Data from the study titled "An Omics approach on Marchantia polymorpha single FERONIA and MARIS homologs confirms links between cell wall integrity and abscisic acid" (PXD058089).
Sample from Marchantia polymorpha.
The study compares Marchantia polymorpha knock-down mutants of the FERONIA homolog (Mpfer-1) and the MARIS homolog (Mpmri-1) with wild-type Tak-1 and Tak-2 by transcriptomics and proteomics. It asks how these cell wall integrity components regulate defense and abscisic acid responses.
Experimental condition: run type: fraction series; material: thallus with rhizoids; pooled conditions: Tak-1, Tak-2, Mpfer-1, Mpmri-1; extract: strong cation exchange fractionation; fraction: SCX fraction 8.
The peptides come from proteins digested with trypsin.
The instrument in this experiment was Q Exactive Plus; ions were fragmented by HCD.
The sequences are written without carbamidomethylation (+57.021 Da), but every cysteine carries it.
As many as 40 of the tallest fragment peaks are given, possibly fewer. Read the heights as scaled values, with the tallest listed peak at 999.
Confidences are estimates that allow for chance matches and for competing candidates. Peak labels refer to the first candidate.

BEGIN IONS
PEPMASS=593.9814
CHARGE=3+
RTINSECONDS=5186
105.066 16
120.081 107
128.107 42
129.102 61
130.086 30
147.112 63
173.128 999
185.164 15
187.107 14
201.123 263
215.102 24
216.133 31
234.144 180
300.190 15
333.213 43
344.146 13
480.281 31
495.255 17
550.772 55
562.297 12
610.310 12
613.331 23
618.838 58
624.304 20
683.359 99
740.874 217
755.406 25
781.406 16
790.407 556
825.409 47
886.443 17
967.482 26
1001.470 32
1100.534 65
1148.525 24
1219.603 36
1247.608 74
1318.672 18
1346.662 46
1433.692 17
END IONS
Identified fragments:
147.112 y1+
234.144 y2+
333.213 y3+
480.281 y4+
755.406 y6+
967.482 y8+
562.297 y9++
618.838 y10++
683.359 y11++
740.874 y12++
790.407 y13++
201.123 b2+
300.190 b3+
129.102 y1-H2O+
130.086 y1-NH3+
216.133 y2-H2O+
781.406 y13-H2O++
173.128 a2+
187.107 int(VS)
215.102 int(VD)
344.146 int(VDE)
120.081 Imm-F
Sequence: SIVDELRPDFQFVSK
Certainty: 99%
Not ruled out: none in contention
PTMs: none | Theoretical neutral mass: 1778.9203 Da | Precursor error: +1.2 ppm | Bonds covered: 11 of 14 | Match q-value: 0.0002 | Source protein: Uncharacterized protein (AXG93_3096s1080, A0A176W725) | Observed mass: 1778.922 Da